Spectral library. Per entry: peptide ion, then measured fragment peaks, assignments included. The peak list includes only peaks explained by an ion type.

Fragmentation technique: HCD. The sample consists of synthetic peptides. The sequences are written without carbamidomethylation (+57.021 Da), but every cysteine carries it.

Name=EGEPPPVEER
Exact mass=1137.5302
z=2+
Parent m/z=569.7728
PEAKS
{823.4302, 181} y7
{726.3776, 114} y6
{629.3250, 72} y5
{433.2035, 18} y3
{412.2186, 1000} y7++
{395.1557, 44} b4-H2O
{363.6924, 59} y6++
{316.1137, 41} b3
{315.1664, 11} y5++
{304.1613, 16} y2
{298.1031, 38} b3-H2O
{227.1025, 19} int(EP)
{187.0713, 18} b2
{169.0607, 21} b2-H2O
Chance of being right: 99%

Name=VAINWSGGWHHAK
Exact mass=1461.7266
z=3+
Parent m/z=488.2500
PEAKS
{1179.5444, 107} y10
{1065.5005, 214} y9
{879.4225, 1000} y8
{861.4125, 100} y8-H2O
{792.3910, 584} y7
{735.3686, 122} y6
{678.3480, 77} y5
{590.2756, 109} y10++
{581.7631, 95} y10-NH3++
{533.2538, 119} y9++
{524.7420, 230} y9-NH3++
{492.2680, 397} y4
{440.2131, 174} y8++
{438.1888, 109} int(GGWH)
{396.6986, 99} y7++
{388.1604, 105} int(NWS)
{355.2088, 692} y3
{337.1984, 76} y3-H2O
{301.1296, 292} int(NW)
{299.1713, 277} int(AIN)
{275.1248, 264} int(HH)
{273.1347, 827} int(NW-CO)
{228.1347, 407} int(IN)
{218.1499, 298} y2
{209.1040, 282} int(HA)
{201.1237, 77} y2-NH3
{200.1394, 115} y2-H2O
{185.1286, 325} int(AI)
{171.1129, 706} b2
{159.0918, 923} imm W
{157.1337, 613} int(AI-CO)
{147.1131, 234} y1
{143.1181, 998} a2
{130.0864, 141} y1-NH3
{129.1024, 276} y1-H2O
{110.0715, 360} imm H
Chance of being right: 99%